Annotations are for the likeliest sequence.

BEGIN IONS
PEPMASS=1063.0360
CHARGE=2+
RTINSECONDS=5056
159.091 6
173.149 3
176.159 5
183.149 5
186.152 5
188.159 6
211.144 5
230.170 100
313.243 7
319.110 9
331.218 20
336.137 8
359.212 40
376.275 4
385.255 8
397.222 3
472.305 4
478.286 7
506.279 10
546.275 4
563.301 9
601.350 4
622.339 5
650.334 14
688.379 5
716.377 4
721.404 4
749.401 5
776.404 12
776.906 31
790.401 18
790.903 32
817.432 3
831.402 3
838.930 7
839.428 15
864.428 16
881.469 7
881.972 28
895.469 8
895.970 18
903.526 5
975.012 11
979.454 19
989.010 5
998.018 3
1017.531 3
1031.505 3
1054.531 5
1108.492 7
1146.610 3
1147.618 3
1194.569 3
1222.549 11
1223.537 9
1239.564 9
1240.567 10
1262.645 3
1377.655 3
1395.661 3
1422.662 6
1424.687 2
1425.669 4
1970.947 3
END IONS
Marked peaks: 336.137 is y2 +WM | 546.275 is y4 +PI | 903.526 is y5 +K[+229.1629] | 1146.610 is y7 +EN | 359.212 is b1 +[+229.1629]-E | 506.279 is b2 +F | 563.301 is b3 +G | 650.334 is b4 +S | 749.401 is b5 +V | 864.428 is b6 +D | 979.454 is b7 +D | 1108.492 is b8 +E | 1222.549 is b9 +N | 790.401 is b10++ +K[+229.1629] | 838.930 is b11++ +P | 895.469 is b12++ +I | 331.218 is a1 | 478.286 is a2 | 622.339 is a4 | 721.404 is a5 | 1054.531 is prec-NH3++ | 397.222 is internal PIW | 601.350 is internal ENK[+229.1629] | 716.377 is internal DENK[+229.1629] | 159.091 is imm W | 230.170 is tag ion | 790.903 is b10++ 13C | 1147.618 is y7 13C
Peptide call: [+229.1629]-EFGSVDDENK[+229.1629]PIWM
Reliability: almost certain
Mods: a TMT 6/10/11-plex tag on the N-terminus and a TMT 6/10/11-plex tag on K10
Molecular formula: C90[13C]8H147N19[15N]2O29S
Mass error: -1.4 ppm
Explained intensity: 59%
Backbone bonds with an ion: 12 of 13
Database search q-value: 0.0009
Measured neutral mass: 2124.057 Da
Cleavage: one end was not made by the enzyme

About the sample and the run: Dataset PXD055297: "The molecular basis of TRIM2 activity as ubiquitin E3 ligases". Species in the dataset: Homo sapiens and Mus musculus. The sample: method: TMT isobaric labelling, high pH reversed-phase fractionation, nanoLC-MS/MS DDA; fraction: fraction 11. The digest was prepared with trypsin. Fragmentation was done with HCD.